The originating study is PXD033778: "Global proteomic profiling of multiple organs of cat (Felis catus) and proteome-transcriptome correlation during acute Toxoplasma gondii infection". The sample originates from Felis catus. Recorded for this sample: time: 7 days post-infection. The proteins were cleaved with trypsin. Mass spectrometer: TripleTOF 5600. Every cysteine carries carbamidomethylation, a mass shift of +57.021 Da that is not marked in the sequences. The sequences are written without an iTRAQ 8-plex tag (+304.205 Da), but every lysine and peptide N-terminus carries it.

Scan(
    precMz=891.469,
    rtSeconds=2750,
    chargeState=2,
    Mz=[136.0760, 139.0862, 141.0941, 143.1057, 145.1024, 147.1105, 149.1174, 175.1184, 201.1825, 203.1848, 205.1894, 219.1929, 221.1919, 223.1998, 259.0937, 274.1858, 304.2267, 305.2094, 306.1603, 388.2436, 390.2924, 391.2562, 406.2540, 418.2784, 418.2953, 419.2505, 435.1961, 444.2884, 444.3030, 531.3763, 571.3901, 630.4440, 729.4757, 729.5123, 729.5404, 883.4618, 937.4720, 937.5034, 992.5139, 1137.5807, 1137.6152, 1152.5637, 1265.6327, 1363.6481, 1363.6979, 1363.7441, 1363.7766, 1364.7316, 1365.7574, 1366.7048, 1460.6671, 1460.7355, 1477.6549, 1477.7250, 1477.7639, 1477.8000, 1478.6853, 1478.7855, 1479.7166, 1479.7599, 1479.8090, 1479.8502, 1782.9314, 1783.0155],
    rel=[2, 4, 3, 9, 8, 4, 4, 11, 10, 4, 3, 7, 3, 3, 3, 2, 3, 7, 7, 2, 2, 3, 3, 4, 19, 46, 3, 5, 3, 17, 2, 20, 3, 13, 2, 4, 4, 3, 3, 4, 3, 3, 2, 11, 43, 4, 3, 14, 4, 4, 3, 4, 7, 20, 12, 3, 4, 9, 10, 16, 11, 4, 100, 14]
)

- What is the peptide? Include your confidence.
  NPESLFLLEEMR
ID confidence: 0.99
Close rivals: none

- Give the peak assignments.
  y1 175.1184
whole tag 305.2094
y2 306.1603
a1 391.2562
b1 419.2505
y3 435.1961
y7 937.4720
b6 992.5139
y9 1137.5807
y11 1363.6979

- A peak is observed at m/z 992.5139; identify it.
  m/z 992.5139 is assigned as b6, that is, the first 6 residues (NPESLF), charge 1+.